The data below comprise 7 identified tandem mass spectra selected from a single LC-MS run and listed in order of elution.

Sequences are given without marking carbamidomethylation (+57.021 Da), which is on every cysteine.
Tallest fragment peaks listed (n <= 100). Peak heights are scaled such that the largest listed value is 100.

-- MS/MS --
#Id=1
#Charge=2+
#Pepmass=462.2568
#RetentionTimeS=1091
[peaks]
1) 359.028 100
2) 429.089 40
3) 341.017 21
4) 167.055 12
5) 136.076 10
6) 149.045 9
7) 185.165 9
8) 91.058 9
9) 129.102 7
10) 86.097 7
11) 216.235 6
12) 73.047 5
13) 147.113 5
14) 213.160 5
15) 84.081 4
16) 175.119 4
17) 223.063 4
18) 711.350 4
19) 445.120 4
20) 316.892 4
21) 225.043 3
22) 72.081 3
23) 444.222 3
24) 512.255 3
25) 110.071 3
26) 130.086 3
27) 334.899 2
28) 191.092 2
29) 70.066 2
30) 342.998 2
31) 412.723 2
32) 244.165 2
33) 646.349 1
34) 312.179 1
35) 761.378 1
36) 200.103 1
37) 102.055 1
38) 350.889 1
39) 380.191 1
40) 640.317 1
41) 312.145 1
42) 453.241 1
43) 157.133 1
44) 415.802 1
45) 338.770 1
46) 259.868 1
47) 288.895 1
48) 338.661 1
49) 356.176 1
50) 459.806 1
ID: VLAQAEHR (good, 90%)
Modifications: none
Observed mass: 922.499 Da
Fragment annotation:
m/z 175.119: y1+
m/z 312.179: y2+
m/z 512.255: y4+
m/z 640.317: y5+
m/z 711.350: y6+
m/z 356.176: y6++
m/z 412.723: y7++
m/z 213.160: b2+
m/z 312.145: y5-NH3++
m/z 185.165: a2+
m/z 72.081: immonium V
m/z 86.097: immonium L/I
m/z 102.055: immonium E
m/z 110.071: immonium H

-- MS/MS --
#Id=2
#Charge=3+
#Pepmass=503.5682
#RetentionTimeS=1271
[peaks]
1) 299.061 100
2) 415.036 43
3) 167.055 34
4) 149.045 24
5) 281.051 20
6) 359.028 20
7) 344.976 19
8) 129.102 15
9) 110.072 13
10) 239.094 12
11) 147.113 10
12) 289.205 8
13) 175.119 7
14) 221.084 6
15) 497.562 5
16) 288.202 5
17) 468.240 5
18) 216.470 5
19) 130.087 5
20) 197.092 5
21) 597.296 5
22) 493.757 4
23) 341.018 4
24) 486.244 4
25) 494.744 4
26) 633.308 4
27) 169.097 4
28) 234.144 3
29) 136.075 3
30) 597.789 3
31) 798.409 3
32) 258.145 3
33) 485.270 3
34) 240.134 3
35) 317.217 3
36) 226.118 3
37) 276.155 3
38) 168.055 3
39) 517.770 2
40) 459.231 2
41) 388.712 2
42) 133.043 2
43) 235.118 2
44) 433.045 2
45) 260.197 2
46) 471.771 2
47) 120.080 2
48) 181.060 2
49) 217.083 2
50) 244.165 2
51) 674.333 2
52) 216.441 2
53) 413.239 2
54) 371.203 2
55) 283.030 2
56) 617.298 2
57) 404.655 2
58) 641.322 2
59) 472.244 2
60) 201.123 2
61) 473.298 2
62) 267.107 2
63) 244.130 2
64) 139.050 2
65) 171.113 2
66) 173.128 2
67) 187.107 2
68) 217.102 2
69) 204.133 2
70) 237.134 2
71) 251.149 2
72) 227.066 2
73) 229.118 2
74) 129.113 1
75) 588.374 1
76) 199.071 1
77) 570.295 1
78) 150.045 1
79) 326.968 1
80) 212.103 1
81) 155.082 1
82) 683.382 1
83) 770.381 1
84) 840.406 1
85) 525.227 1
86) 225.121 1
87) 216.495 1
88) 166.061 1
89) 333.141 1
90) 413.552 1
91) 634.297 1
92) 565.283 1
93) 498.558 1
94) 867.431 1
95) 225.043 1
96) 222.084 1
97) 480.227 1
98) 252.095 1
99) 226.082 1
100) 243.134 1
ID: QDACVHDLQAHSK (good, 90%)
Modifications: only the fixed ones
Observed mass: 1507.683 Da
Fragment annotation:
m/z 147.113: y1+
m/z 234.144: y2+
m/z 371.203: y3+
m/z 570.295: y5+
m/z 683.382: y6+
m/z 798.409: y7+
m/z 468.240: y8++
m/z 517.770: y9++
m/z 597.789: y10++
m/z 633.308: y11++
m/z 129.102: y1-H2O+
m/z 130.087: y1-NH3+
m/z 459.231: y8-H2O++
m/z 226.082: b2-H2O+
m/z 227.066: b2-NH3+
m/z 404.655: b7-H2O++
m/z 525.227: b9-H2O++
m/z 497.562: precursor-H2O+++
m/z 110.072: immonium H
m/z 133.043: immonium C(cam)

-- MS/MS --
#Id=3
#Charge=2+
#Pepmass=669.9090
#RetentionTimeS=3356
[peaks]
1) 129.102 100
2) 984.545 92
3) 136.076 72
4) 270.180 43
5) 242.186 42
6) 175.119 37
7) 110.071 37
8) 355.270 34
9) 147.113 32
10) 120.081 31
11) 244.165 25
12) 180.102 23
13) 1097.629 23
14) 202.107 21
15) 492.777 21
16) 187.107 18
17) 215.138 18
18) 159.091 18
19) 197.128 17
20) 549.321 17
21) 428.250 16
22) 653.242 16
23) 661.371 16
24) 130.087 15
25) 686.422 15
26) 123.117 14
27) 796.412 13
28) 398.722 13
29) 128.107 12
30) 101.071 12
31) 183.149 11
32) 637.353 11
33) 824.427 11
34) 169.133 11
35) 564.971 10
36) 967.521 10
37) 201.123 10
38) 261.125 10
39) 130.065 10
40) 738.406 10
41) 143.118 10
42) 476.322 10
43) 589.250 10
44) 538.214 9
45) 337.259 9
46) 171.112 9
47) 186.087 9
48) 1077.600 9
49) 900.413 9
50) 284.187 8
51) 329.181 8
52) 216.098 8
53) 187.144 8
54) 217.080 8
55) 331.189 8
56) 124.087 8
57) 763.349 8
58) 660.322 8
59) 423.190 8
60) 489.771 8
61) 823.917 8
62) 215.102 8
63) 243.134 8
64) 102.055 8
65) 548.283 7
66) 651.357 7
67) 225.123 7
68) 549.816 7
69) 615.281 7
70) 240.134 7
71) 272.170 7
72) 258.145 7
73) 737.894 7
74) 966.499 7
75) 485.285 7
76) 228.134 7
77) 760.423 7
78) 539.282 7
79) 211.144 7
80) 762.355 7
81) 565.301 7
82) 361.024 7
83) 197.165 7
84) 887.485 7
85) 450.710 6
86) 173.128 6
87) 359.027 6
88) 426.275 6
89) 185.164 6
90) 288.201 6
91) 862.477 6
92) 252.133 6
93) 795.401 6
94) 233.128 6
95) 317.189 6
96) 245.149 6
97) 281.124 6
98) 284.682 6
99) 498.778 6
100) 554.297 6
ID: IKLPSNPISTLR (firm, 99%)
Modifications: none
Observed mass: 1337.803 Da
Fragment annotation:
m/z 175.119: y1+
m/z 288.201: y2+
m/z 686.422: y6+
m/z 887.485: y8+
m/z 984.545: y9+
m/z 492.777: y9++
m/z 1097.629: y10+
m/z 549.321: y10++
m/z 242.186: b2+
m/z 355.270: b3+
m/z 967.521: y9-NH3+
m/z 337.259: b3-H2O+

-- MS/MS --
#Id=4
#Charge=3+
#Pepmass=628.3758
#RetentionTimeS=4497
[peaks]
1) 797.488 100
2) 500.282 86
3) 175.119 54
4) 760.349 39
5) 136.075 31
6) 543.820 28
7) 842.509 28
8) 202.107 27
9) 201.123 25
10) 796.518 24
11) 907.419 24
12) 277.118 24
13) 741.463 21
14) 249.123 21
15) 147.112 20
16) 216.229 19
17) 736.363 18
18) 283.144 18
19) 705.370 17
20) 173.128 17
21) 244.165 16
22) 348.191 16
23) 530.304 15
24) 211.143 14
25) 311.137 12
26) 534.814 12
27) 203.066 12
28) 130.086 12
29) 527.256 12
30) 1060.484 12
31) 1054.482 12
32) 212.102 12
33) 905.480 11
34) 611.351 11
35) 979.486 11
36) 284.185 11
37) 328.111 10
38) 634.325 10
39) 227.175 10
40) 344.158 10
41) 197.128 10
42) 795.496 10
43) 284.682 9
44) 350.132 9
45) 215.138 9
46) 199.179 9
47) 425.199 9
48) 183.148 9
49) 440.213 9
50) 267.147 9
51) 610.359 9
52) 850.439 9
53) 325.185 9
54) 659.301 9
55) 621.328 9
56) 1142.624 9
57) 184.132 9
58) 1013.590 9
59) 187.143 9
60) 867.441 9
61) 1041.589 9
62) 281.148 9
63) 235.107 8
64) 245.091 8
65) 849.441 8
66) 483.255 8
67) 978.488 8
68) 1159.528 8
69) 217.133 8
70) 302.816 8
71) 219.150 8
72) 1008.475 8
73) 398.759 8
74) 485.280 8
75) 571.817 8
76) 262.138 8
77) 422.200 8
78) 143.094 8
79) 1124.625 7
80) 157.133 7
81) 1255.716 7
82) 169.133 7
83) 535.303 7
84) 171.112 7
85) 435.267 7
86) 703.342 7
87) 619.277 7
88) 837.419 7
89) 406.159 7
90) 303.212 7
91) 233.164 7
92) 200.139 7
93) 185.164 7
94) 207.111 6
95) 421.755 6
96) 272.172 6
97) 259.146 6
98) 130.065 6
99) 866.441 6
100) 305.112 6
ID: ISIRVLDPFTIKPLDR (good, 90%)
Modifications: none
Observed mass: 1882.106 Da
Fragment annotation:
m/z 175.119: y1+
m/z 500.282: y4+
m/z 741.463: y6+
m/z 842.509: y7+
m/z 421.755: y7++
m/z 543.820: y9++
m/z 201.123: b2+
m/z 797.488: b7+
m/z 483.255: y4-NH3+
m/z 610.359: y5-H2O+
m/z 611.351: y5-NH3+
m/z 534.814: y9-H2O++
m/z 535.303: y9-NH3++
m/z 173.128: a2+

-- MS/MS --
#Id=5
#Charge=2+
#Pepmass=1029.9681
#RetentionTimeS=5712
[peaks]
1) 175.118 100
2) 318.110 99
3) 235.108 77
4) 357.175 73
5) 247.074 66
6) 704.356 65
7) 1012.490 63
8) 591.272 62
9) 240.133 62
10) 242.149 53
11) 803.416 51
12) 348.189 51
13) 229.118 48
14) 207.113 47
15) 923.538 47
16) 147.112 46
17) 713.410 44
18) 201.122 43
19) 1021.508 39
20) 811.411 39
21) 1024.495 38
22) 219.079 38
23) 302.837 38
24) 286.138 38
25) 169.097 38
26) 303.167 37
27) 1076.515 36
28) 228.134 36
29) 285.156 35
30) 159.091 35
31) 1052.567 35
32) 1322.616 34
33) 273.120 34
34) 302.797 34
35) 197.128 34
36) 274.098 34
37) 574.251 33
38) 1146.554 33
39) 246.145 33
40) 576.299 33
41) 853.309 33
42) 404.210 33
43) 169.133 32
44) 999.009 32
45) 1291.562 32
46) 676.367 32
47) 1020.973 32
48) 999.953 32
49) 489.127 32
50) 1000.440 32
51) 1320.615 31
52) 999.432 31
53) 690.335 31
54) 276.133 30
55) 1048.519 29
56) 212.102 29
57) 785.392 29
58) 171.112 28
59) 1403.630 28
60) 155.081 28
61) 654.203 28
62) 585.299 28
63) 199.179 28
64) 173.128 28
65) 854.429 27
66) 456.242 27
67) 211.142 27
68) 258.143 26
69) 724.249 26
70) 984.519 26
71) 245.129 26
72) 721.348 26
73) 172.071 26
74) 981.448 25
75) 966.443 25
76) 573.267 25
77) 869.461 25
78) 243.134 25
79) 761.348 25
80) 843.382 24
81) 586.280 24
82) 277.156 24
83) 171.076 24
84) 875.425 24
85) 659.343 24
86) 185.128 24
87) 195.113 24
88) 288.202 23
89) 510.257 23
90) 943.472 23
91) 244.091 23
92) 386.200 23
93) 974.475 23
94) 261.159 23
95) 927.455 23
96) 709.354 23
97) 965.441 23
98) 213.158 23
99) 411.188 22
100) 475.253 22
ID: AYLQDLVEDM[+15.9949]DFQATGNI (firm, 99%)
Modifications: oxidation on M10
Observed mass: 2057.922 Da
Fragment annotation:
m/z 246.145: y2+
m/z 303.167: y3+
m/z 404.210: y4+
m/z 475.253: y5+
m/z 235.108: b2+
m/z 348.189: b3+
m/z 591.272: b5+
m/z 704.356: b6+
m/z 803.416: b7+
m/z 228.134: y2-H2O+
m/z 229.118: y2-NH3+
m/z 285.156: y3-H2O+
m/z 286.138: y3-NH3+
m/z 386.200: y4-H2O+
m/z 585.299: y6-H2O+
m/z 586.280: y6-NH3+
m/z 573.267: b5-H2O+
m/z 574.251: b5-NH3+
m/z 1291.562: b11-H2O+
m/z 207.113: a2+
m/z 1020.973: precursor-H2O++
m/z 273.120: internal-TGN
m/z 357.175: internal-LQD
m/z 456.242: internal-QDLV

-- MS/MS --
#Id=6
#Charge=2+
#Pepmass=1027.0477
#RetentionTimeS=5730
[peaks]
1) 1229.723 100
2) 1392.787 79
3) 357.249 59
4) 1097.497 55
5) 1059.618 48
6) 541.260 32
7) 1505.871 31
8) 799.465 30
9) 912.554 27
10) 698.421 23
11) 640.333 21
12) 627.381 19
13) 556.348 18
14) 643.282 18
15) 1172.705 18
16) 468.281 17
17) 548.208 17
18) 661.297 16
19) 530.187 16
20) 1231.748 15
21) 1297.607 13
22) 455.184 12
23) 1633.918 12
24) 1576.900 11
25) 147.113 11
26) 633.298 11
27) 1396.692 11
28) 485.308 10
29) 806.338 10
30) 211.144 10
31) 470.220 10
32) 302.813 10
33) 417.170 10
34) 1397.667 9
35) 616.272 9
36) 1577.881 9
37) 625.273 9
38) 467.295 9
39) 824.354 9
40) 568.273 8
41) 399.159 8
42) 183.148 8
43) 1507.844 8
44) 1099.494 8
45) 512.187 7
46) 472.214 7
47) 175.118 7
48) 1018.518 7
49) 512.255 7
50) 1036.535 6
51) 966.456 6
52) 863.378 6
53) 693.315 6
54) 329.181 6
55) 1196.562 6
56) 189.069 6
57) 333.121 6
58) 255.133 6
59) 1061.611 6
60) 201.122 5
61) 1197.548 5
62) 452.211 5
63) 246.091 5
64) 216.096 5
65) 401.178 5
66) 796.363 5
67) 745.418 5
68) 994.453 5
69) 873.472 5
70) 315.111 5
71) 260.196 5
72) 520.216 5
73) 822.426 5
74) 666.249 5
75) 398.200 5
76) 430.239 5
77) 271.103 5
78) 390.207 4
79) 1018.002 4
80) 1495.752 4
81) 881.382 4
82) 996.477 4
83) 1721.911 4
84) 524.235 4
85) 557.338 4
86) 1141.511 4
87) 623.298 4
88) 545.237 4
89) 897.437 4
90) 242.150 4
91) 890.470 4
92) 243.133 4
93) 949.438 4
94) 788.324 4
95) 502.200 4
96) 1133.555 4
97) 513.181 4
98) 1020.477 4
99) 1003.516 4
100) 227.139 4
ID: MGGSSGALYGLFLTAAAQPLK (firm, 99%)
Modifications: none
Observed mass: 2052.081 Da
Fragment annotation:
m/z 147.113: y1+
m/z 260.196: y2+
m/z 357.249: y3+
m/z 485.308: y4+
m/z 556.348: y5+
m/z 627.381: y6+
m/z 698.421: y7+
m/z 799.465: y8+
m/z 912.554: y9+
m/z 1059.618: y10+
m/z 1172.705: y11+
m/z 1229.723: y12+
m/z 1392.787: y13+
m/z 1505.871: y14+
m/z 1576.900: y15+
m/z 1633.918: y16+
m/z 189.069: b2+
m/z 246.091: b3+
m/z 333.121: b4+
m/z 548.208: b7+
m/z 661.297: b8+
m/z 824.354: b9+
m/z 881.382: b10+
m/z 994.453: b11+
m/z 467.295: y4-H2O+
m/z 468.281: y4-NH3+
m/z 315.111: b4-H2O+
m/z 643.282: b8-H2O+
m/z 806.338: b9-H2O+
m/z 863.378: b10-H2O+
m/z 520.216: a7+
m/z 633.298: a8+
m/z 796.363: a9+
m/z 1018.518: precursor-NH3++
m/z 183.148: internal-PL-CO
m/z 211.144: internal-PL
m/z 216.096: internal-SGA
m/z 242.150: internal-GAL
m/z 329.181: internal-SGAL

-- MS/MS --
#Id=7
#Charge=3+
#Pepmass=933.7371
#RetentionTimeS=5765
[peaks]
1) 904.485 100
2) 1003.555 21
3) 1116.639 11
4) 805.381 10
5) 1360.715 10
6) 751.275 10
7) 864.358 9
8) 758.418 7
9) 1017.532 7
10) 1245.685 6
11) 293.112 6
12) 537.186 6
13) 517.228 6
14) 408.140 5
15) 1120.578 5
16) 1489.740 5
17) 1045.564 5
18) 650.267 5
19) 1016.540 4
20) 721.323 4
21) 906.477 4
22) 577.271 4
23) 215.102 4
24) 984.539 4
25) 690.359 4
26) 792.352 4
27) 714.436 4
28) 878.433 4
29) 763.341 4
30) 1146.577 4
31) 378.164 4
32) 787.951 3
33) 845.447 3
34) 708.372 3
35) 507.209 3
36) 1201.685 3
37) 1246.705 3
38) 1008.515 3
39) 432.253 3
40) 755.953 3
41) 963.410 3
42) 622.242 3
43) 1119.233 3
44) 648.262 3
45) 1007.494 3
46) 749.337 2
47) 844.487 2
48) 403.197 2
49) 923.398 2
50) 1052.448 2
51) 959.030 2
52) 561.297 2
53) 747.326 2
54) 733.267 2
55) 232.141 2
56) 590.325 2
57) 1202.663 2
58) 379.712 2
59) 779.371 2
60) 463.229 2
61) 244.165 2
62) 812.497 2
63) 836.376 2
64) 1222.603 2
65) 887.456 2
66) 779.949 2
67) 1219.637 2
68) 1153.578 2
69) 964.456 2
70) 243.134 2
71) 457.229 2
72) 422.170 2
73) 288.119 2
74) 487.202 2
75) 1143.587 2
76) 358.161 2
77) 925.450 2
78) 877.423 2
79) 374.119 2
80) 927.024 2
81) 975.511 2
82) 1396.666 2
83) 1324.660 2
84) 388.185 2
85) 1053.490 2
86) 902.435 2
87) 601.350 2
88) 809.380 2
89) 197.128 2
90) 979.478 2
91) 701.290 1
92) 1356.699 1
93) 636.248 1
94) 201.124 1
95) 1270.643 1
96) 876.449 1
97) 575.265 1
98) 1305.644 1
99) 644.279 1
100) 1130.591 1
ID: ATDFFGGIFM[+15.9949]NNTTDVEMAAIDCDK (good, 85%)
Modifications: oxidation on M10
Observed mass: 2798.189 Da
Fragment annotation:
m/z 422.170: y3+
m/z 721.323: y6+
m/z 792.352: y7+
m/z 923.398: y8+
m/z 1052.448: y9+
m/z 288.119: b3+
m/z 809.380: b8+

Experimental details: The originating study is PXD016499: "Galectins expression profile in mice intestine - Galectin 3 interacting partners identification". The sample under study is from Mus musculus. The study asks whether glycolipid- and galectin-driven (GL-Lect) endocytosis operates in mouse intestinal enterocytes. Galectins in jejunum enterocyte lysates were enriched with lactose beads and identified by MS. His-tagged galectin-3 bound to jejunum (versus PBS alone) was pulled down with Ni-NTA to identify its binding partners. Sample conditions: strain: C57BL/6; material: jejunum enterocytes. Digest: trypsin. Fragmentation type: HCD.